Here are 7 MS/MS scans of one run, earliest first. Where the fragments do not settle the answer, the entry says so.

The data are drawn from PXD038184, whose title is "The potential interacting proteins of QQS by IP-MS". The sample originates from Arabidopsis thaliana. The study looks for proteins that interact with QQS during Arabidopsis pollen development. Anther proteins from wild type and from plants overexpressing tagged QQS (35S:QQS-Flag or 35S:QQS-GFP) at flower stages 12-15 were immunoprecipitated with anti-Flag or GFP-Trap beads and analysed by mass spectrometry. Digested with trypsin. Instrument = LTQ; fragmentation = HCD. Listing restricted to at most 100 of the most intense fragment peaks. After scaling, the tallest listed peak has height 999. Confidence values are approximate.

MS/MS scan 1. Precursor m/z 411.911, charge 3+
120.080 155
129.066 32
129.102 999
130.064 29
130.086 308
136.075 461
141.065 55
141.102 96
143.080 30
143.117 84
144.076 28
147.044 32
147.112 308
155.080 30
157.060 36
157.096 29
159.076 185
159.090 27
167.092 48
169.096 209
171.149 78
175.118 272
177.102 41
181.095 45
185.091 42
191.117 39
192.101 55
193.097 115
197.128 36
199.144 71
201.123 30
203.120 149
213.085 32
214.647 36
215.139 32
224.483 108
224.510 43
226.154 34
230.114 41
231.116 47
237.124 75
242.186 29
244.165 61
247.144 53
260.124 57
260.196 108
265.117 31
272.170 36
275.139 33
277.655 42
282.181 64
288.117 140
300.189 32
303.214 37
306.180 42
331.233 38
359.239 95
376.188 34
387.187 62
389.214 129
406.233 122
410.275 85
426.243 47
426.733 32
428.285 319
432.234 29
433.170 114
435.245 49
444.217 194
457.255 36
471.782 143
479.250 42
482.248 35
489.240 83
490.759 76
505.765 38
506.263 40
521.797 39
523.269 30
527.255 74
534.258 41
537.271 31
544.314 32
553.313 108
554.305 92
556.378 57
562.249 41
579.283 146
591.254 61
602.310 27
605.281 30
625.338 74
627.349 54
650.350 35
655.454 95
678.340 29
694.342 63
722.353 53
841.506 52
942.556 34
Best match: KYTE(+57.02)VKPALK - strong
PTMs: carbamidomethylation on E4
Monoisotopic mass: 1232.7129 Da
Cleavages seen: 9 of 9
Order not shown by the fragments: none
Fragment assignments: 129.102 -> y1-H2O | 136.075 -> Imm-Y | 428.285 -> y4 | 147.112 -> y1 | 130.086 -> y1-NH3 | 579.283 -> b4 | 471.782 -> y8(2+) | 406.233 -> p-NH3(3+) | 260.196 -> y2 | 553.313 -> y9(2+) | 655.454 -> y6 | 410.275 -> y4-H2O | 282.181 -> int. PAL | 387.187 -> int. TE(+57.02)V | 556.378 -> y5 | 841.506 -> y7 | 479.250 -> b8-NH3(2+) | 562.249 -> b4-NH3 | 331.233 -> y3 | 214.647 -> y4(2+) | 650.350 -> a5 | 942.556 -> y8 | 376.188 -> b3-NH3 | 275.139 -> b2-NH3 | 544.314 -> b9(2+) | 242.186 -> y2-H2O | 678.340 -> b5

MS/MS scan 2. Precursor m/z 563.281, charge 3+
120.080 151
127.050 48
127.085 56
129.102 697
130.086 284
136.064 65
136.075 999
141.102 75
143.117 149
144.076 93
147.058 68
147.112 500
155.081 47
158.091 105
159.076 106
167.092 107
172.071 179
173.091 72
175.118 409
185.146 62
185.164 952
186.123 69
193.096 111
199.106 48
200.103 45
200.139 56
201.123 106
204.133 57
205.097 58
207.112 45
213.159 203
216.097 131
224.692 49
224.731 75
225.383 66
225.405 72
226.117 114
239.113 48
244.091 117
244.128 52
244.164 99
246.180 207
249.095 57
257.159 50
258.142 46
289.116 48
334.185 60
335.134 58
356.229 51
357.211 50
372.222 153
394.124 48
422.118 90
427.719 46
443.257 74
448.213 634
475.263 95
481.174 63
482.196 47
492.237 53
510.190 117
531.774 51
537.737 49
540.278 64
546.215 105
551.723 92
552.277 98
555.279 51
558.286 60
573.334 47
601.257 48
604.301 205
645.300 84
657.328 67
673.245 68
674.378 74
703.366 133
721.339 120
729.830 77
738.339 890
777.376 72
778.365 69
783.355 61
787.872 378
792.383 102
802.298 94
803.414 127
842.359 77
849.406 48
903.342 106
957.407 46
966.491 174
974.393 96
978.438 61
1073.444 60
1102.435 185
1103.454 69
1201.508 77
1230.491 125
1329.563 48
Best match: IVGEE(+57.02)HYETAQQVK - weak; alternatively IVGE(+57.02)EHYETAQQVK - very weak; alternatively IVGEEH(+57.02)YETAQQVK - very weak
These differ only in where the modification sits.
Fragment assignments for the first candidate: 136.075 -> Imm-Y | 185.164 -> a2 | 738.339 -> y12(2+) | 129.102 -> y1-H2O | 147.112 -> y1 | 787.872 -> y13(2+) | 130.086 -> y1-NH3 | 246.180 -> y2 | 213.159 -> b2 | 966.491 -> y8 | 803.414 -> y7 | 510.190 -> int. GEE(+57.02)H | 552.277 -> y9(2+) | 645.300 -> y10(2+) | 729.830 -> y12-NH3(2+) | 674.378 -> y6 | 356.229 -> y3-H2O | 357.211 -> y3-NH3 | 573.334 -> y5

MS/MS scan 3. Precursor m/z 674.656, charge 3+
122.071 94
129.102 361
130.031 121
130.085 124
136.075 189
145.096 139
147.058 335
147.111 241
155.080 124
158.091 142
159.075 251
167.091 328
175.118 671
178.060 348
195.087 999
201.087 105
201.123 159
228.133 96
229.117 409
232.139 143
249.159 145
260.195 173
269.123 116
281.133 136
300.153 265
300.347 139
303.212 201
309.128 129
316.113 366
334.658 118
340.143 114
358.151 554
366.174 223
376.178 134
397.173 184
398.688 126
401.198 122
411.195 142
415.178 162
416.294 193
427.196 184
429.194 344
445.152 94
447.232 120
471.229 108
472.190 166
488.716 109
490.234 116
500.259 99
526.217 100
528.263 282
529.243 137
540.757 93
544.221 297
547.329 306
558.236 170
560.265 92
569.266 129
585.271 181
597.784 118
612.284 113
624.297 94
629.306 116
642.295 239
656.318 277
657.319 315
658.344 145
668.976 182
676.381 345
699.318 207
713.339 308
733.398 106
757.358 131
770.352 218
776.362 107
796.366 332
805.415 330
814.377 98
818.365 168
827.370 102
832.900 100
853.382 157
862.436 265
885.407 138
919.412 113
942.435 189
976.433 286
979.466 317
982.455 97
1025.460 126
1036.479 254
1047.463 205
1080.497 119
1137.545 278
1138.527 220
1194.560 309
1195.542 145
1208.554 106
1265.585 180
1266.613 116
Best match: GHYLNATAGRC(+57.02)EEM(+15.99)IKR - moderate
Fragment assignments: 195.087 -> b2 | 175.118 -> y1 | 358.151 -> b3 | 167.091 -> a2 | 1194.560 -> y9 | 1137.545 -> y8 | 656.318 -> b6 | 303.212 -> y2 | 416.294 -> y3 | 136.075 -> Imm-Y | 668.976 -> p-NH3(3+) | 585.271 -> b5 | 1265.585 -> y10 | 158.091 -> y1-NH3 | 885.407 -> b9 | 757.358 -> b7 | 569.266 -> y8(2+) | 597.784 -> y9(2+) | 340.143 -> b3-H2O | 471.229 -> b4 | 776.362 -> y13(2+) | 832.900 -> y14(2+) | 624.297 -> y10-H2O(2+) | 560.265 -> y8-H2O(2+)

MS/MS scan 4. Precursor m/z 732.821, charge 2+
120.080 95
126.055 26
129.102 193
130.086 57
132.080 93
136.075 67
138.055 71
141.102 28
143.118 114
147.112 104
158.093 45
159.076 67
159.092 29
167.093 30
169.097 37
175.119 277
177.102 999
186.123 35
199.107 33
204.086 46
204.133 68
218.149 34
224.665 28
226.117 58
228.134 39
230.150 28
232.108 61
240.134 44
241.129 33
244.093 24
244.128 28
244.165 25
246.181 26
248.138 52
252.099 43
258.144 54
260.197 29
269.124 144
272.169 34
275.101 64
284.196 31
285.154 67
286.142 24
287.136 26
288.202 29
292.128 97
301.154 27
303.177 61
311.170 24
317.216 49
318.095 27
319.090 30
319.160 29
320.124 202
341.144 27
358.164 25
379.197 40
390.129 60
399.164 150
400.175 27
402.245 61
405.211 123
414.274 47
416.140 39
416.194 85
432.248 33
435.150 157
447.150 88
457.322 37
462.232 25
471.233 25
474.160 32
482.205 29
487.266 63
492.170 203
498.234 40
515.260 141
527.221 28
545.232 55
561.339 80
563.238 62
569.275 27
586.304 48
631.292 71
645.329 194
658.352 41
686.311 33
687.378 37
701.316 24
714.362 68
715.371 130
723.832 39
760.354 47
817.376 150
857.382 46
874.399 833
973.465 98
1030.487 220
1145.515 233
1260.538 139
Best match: (+57.02)-FDDGVGGDNEVQR - strong
PTMs: carbamidomethylation on the N-terminus
Monoisotopic mass: 1463.6277 Da
Cleavages seen: 11 of 12
Protein's organism: Arabidopsis thaliana
Order not shown by the fragments: N9-E10
Fragment assignments: 177.102 -> a1 | 874.399 -> y8 | 175.119 -> y1 | 1145.515 -> y11 | 1030.487 -> y10 | 492.170 -> b4 | 320.124 -> b2 | 645.329 -> y5 | 435.150 -> b3 | 817.376 -> y7 | 1260.538 -> y12 | 973.465 -> y9 | 292.128 -> a2 | 120.080 -> Imm-F | 303.177 -> y2 | 402.245 -> y3 | 760.354 -> y6 | 158.093 -> y1-NH3 | 228.134 -> int. VQ | 416.140 -> int. GDNE | 474.160 -> b4-H2O | 244.093 -> int. NE

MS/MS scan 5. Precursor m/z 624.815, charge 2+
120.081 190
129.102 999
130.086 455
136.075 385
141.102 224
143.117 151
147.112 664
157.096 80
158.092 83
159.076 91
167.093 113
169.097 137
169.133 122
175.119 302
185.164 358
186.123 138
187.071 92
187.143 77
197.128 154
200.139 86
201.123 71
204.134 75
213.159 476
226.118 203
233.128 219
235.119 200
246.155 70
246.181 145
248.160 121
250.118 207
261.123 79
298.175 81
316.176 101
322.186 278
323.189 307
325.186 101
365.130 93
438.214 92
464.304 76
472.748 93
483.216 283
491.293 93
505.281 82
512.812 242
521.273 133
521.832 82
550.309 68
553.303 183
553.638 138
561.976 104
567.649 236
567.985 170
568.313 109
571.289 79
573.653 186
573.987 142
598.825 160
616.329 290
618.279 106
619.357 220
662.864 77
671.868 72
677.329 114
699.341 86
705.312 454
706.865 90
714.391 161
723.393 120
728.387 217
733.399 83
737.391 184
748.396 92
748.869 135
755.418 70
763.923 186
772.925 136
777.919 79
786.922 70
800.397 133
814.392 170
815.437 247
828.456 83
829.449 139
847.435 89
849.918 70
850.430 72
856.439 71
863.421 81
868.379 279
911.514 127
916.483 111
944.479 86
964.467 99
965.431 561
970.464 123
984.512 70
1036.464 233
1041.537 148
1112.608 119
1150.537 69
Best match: VLAPYSAED(+57.02)AR - weak; alternatively VLAPYSAE(+57.02)DAR - very weak
These differ only in where the modification sits.
Fragment assignments for the first candidate: 965.431 -> y8 | 213.159 -> b2 | 705.312 -> y6 | 136.075 -> Imm-Y | 185.164 -> a2 | 175.119 -> y1 | 483.216 -> y8(2+) | 868.379 -> y7 | 1036.464 -> y9 | 618.279 -> y5 | 158.092 -> y1-NH3 | 246.155 -> y2

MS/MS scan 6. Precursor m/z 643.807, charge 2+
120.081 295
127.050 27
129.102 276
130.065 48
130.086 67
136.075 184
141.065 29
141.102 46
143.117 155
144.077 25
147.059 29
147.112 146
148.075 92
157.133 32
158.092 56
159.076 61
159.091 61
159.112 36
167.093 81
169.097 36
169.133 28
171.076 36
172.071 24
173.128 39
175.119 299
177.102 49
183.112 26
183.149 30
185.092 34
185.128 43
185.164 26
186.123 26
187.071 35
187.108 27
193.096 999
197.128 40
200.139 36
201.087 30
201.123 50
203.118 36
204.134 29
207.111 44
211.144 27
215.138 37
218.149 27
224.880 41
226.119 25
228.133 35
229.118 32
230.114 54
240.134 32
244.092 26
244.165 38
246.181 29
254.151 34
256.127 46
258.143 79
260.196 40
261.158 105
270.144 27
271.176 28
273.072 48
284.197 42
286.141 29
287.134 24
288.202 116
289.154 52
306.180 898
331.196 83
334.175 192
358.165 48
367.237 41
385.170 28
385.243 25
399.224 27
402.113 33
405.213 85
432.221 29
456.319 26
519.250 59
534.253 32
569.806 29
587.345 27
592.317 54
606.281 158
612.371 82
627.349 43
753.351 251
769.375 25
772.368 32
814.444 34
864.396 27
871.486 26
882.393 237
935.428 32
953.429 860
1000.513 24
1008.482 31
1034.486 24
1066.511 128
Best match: (+57.02)-YLAEFSSGAER - strong
PTMs: carbamidomethylation on the N-terminus
Monoisotopic mass: 1285.5939 Da
Cleavages seen: 8 of 10
Order not shown by the fragments: G8-E10
Fragment assignments: 193.096 -> a1 | 306.180 -> a2 | 953.429 -> y9 | 175.119 -> y1 | 120.081 -> Imm-F | 753.351 -> y7 | 882.393 -> y8 | 334.175 -> b2 | 136.075 -> Imm-Y | 606.281 -> y6 | 1066.511 -> y10 | 405.213 -> b3 | 519.250 -> y5 | 158.092 -> y1-NH3 | 185.128 -> int. LA | 157.133 -> int. LA-CO | 935.428 -> y9-H2O | 534.253 -> b4 | 201.087 -> int. AE | 432.221 -> y4 | 287.134 -> y2-NH3

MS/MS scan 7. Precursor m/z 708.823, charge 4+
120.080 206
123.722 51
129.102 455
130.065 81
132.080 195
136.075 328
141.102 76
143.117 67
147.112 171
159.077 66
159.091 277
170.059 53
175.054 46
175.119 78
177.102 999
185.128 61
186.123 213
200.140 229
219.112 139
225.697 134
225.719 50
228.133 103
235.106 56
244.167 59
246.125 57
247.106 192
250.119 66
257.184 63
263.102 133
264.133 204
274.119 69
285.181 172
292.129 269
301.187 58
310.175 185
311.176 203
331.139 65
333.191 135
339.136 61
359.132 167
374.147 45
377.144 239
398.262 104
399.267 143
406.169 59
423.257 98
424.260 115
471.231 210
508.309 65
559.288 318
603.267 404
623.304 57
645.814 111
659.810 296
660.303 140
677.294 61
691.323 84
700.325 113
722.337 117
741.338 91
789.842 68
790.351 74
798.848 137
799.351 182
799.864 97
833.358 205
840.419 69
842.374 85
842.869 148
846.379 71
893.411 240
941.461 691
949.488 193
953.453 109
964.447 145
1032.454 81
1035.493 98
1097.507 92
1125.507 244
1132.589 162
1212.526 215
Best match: VGGTNHSHATQDLYDSIAAGNYPEWK as its M+1 isotope - moderate
Fragment assignments: 129.102 -> a2 | 603.267 -> b12(2+) | 136.075 -> Imm-Y | 559.288 -> y4 | 659.810 -> b13(2+) | 159.091 -> Imm-W | 893.411 -> y7 | 186.123 -> a3 | 833.358 -> b16-H2O(2+) | 799.351 -> b15(2+)+i | 147.112 -> y1 | 842.869 -> b16(2+)+i | 964.447 -> y8 | 798.848 -> b15(2+) | 333.191 -> y2 | 722.337 -> y5 | 1035.493 -> y9 | 741.338 -> b14(2+) | 842.374 -> b16(2+) | 790.351 -> b8 | 789.842 -> b15-H2O(2+) | 406.169 -> int. AGNY